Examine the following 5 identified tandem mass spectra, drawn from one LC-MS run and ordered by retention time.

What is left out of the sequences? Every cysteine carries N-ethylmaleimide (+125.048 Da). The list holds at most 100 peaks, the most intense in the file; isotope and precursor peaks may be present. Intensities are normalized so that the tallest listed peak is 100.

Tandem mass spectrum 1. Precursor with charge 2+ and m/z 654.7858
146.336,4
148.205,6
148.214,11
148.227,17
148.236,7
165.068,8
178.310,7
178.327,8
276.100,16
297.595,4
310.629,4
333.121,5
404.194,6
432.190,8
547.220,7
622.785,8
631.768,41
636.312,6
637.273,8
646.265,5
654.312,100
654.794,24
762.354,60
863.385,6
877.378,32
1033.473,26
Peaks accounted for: y7 = 762.354 | y8 = 877.378 | y10 = 1033.473 | b2 = 276.100 | b3 = 333.121 | b4 = 432.190 | b5 = 547.220 | a4 = 404.194 | parent-CH4SO^2 = 622.785 | parent-NH3^2 = 646.265
Peptide: M(ox)QGVDPASMNSR
Estimated confidence: 0.90

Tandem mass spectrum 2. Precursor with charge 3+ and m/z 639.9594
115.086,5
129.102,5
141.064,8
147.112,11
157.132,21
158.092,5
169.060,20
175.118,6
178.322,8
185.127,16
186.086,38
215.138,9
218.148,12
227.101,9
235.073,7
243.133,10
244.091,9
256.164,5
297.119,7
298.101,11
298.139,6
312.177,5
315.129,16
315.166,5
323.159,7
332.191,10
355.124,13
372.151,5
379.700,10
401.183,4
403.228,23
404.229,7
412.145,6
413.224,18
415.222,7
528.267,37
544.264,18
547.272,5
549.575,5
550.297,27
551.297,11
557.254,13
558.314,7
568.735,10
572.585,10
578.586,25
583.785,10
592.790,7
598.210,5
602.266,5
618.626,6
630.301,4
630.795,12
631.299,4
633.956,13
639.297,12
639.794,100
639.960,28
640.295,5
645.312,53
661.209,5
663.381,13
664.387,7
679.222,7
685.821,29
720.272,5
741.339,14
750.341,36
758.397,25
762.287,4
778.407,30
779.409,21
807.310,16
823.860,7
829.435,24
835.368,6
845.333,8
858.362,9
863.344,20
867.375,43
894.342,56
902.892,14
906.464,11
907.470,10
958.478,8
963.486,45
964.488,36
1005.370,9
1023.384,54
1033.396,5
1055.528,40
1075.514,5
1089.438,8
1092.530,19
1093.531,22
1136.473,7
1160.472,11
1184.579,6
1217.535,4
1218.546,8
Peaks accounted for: y1 = 175.118 | y2 = 312.177 | y3 = 413.224 | y4 = 544.264 | y5 = 645.312 | y5^2 = 323.159 | y6 = 758.397 | y6^2 = 379.700 | y7 = 829.435 | y7^2 = 415.222 | y8 = 958.478 | y9 = 1055.528 | y9^2 = 528.267 | y10 = 1184.579 | y10^2 = 592.790 | y12^2 = 685.821 | y13^2 = 750.341 | y14^2 = 823.860 | y14^3 = 549.575 | y15^2 = 867.375 | y15^3 = 578.586 | y16^2 = 902.892 | y16^3 = 602.266 | b2 = 185.127 | b8 = 863.344 | b10 = 1089.438 | b11 = 1160.472 | y1-NH3 = 158.092 | y10-H2O^2 = 583.785 | y13-H2O^2 = 741.339 | y15-H2O^2 = 858.362 | b4-H2O = 401.183 | b8-H2O = 845.333 | a2 = 157.132 | parent-CH4SO^3 = 618.626 | parent-H2O^3 = 633.956 | parent^3 = 639.960 | int(LT) = 215.138 | int(EP) = 227.101 | int(SM(ox)) = 235.073 | int(PEA) = 298.139 | parent^3+i = 640.295
Peptide: LASM(ox)EGEEPEALTMTHR
Estimated confidence: 0.99

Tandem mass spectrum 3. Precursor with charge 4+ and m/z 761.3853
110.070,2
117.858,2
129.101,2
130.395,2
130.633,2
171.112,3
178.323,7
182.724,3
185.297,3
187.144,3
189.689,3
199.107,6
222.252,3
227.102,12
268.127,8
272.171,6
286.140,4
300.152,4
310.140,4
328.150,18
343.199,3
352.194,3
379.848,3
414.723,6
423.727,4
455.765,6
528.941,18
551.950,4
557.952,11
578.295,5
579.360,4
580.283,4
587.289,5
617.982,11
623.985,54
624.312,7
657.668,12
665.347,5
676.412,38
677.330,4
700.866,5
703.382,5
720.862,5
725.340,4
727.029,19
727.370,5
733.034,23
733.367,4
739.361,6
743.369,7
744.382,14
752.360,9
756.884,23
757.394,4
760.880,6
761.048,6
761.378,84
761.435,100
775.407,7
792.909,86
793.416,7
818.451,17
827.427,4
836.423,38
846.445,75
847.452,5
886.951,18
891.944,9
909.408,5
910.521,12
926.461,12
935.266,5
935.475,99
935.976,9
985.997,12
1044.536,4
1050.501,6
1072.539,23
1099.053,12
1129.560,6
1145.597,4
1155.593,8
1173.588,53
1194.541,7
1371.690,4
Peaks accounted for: y2 = 272.171 | y5 = 579.360 | y6 = 676.412 | y8 = 910.521 | y8^2 = 455.765 | y13^2 = 665.347 | y14^2 = 700.866 | y15^2 = 744.382 | y16^2 = 792.909 | y16^3 = 528.941 | y17^2 = 836.423 | y17^3 = 557.952 | y18^2 = 886.951 | y19^2 = 935.475 | y19^3 = 623.985 | y20^2 = 985.997 | y20^3 = 657.668 | y22^2 = 1099.053 | y22^3 = 733.034 | b7 = 775.407 | b8 = 846.445 | b8^2 = 423.727 | b10 = 1072.539 | b11 = 1173.588 | b13 = 1371.690 | y17-H2O^2 = 827.427 | b8-H2O^2 = 414.723 | b11-H2O^2 = 578.295 | b14-H2O^2 = 720.862 | a8 = 818.451 | a11 = 1145.597 | parent-H2O^4 = 756.884 | int(TP-CO) = 171.112 | int(TP) = 199.107 | int(PE) = 227.102 | int(PTS-H2O) = 268.127 | int(PTS) = 286.140 | int(TPT) = 300.152 | int(PET-H2O) = 310.140 | int(PET) = 328.150 | immonium H = 110.070 | y22^3+i = 733.367 | y16^2+i = 793.416 | b8+i = 847.452 | y19^2+i = 935.976
Peptide: RPFSLSSAPETPTSPSASSSSAPHPPPLPR
Estimated confidence: 0.99

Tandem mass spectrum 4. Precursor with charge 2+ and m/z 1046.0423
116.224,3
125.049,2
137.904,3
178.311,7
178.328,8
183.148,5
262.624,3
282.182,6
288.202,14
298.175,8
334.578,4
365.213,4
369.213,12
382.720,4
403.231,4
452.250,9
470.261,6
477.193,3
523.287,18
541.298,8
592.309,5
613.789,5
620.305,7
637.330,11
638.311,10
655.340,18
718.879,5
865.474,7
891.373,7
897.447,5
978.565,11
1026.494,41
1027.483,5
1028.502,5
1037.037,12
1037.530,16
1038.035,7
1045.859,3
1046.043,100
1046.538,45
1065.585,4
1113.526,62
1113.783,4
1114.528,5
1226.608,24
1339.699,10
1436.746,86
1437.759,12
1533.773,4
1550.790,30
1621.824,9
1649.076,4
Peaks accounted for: y2 = 288.202 | y3 = 403.231 | y9 = 1026.494 | y10 = 1113.526 | y11 = 1226.608 | y12 = 1339.699 | y13 = 1436.746 | y13^2 = 718.879 | y14 = 1550.790 | y15 = 1621.824 | b3 = 298.175 | b4 = 369.213 | b5 = 470.261 | b6 = 541.298 | b7 = 655.340 | b9 = 865.474 | b10 = 978.565 | b11 = 1065.585 | b5-H2O = 452.250 | b6-H2O = 523.287 | b7-H2O = 637.330 | b7-NH3 = 638.311 | b16-H2O = 1533.773 | parent-H2O^2 = 1037.037 | parent^2 = 1046.043 | int(PLA) = 282.182 | parent-H2O^2+i = 1037.530 | parent-H2O^2+2i = 1038.035 | parent^2+i = 1046.538 | y10+i = 1114.528 | y13+i = 1437.759
Peptide: SPLATANPIISPSTSNHDLR
Estimated confidence: 0.99

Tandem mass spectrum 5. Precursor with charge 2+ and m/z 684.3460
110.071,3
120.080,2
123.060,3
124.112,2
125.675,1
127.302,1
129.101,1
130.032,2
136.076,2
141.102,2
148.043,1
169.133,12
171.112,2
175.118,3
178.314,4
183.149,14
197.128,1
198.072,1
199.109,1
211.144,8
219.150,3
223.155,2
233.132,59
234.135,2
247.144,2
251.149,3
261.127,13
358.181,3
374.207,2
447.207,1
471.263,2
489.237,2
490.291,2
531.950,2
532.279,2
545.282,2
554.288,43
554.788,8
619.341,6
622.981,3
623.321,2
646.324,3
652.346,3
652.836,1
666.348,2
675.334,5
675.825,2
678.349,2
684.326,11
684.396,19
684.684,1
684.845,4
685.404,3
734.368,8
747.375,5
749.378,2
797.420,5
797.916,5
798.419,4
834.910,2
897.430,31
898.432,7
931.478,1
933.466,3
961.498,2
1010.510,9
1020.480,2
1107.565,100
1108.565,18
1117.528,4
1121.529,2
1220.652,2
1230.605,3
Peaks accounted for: y1 = 175.118 | y5 = 619.341 | y6 = 734.368 | y7 = 897.430 | y8 = 1010.510 | y9 = 1107.565 | y9^2 = 554.288 | y10 = 1220.652 | b2 = 261.127 | b3 = 358.181 | b4 = 471.263 | y9-H2O^2 = 545.282 | b2-CH4SO = 197.128 | a2 = 233.132 | parent-CH4SO^2 = 652.346 | int(LP-CO) = 183.149 | int(LP) = 211.144 | int(PIY) = 374.207 | int(PIYD) = 489.237 | immonium Y = 136.076 | a2+i = 234.135 | y9^2+i = 554.788 | y7+i = 898.432 | y9+i = 1108.565
Peptide: M(ox)LPIYDETTLR
Estimated confidence: 0.99

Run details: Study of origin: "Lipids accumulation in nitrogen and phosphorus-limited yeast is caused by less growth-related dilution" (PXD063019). Species in the dataset: Yarrowia lipolytica and Rhodotorula toruloides. Experimental condition: strain: IFO0880; material: cells; method: label-free data-dependent acquisition, Orbitrap Fusion Lumos. The protease used was trypsin. Fragment ions were generated by HCD.